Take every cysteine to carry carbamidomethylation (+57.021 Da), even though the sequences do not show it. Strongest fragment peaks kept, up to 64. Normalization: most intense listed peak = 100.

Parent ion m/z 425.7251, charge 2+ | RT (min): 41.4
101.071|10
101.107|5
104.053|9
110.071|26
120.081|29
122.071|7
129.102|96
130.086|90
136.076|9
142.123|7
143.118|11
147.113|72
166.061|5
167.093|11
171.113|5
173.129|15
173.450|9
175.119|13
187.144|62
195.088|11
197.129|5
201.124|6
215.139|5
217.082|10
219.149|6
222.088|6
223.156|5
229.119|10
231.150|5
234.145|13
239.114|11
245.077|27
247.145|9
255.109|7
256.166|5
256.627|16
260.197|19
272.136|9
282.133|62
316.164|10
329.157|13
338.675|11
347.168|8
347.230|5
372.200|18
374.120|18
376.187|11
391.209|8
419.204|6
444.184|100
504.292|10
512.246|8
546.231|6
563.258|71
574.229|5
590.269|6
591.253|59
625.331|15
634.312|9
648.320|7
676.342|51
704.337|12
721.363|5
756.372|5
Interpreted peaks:
Imm-K	101.107
Imm-F	120.081
y1-H2O	129.102
y1-NH3	130.086
y1	147.113
y2	260.197
b3	329.157
internal DFL	376.187
internal RDF	419.204
b4	444.184
a5	563.258
b5-NH3	574.229
b5	591.253
a6	676.342
b6	704.337
Interpretation: GDRDFLK
Est. probability: 90%
Lower-ranked matches: none
Calculated mass: 849.4345 Da; Backbone bonds with an ion: 4 of 6; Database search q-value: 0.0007; Species: Fusobacterium nucleatum; Observed mass: 849.436 Da

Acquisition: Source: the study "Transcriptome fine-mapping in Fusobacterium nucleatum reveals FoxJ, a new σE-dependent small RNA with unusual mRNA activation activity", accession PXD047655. Sample from Fusobacterium nucleatum subsp. nucleatum ATCC 23726. Experimental condition: strain: ATCC 23726; material: cells; genome: NZ_CP028109.1. Protein digestion was performed with trypsin. Instrument: Orbitrap Fusion (fragmentation by HCD).